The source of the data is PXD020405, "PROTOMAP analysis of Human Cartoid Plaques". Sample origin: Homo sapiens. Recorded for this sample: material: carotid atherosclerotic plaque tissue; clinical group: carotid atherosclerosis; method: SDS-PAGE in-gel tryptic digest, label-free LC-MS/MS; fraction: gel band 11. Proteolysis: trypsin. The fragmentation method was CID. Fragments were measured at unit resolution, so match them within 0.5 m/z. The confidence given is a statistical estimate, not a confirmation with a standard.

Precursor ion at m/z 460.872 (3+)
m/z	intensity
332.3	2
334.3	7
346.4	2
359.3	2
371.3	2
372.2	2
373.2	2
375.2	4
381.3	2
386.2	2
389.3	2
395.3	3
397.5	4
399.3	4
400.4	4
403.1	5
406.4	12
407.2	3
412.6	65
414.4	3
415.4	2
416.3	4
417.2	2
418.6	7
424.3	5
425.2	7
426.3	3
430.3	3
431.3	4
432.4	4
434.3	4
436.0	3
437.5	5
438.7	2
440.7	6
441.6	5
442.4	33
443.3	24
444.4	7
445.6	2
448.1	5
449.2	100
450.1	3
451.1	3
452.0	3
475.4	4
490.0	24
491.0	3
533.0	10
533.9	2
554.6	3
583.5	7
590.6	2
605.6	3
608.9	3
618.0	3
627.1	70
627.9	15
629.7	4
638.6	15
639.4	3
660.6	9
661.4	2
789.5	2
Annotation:
  627.1 y10^2
  533.0 y8^2
Top candidate: GASTDIC(pam)AFC(cam)HK
How sure: 0.65
Precursor neutral mass: 1379.594 Da